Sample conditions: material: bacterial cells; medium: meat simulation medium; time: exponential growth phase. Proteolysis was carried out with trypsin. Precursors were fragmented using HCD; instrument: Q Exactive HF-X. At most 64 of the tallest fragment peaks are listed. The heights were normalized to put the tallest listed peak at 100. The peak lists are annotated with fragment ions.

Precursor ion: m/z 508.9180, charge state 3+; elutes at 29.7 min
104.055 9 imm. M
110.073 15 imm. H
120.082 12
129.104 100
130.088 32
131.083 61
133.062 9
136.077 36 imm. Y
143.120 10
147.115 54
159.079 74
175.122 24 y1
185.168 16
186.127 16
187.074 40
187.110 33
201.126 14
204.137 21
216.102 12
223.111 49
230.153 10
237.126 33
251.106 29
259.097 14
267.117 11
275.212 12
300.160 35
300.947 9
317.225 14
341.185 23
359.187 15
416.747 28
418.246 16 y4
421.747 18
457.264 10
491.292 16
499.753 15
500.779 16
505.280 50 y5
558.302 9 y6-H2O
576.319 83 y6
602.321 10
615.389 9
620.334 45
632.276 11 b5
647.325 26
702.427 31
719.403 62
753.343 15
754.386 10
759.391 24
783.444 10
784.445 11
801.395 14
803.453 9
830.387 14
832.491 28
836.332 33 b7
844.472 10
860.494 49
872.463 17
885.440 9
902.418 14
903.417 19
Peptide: YHTTEM[+15.9949]GLASSGVR, probability 0.90
PTMs: oxidation on M6 | Elemental formula: C63H101N19O23S | Calculated mass: 1523.7038 Da | Explained intensity: 18% | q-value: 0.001 | Residues whose order the peaks leave open: Y1-E5, M6-G7, S11-V13
Further peaks fit a co-eluting peptide: SAGTSAQVLGK [z=2] - y1 147.115, b2 159.079, y2 204.137, b3 216.102, y6 615.389, y7 702.427, y9 860.494, b10 872.463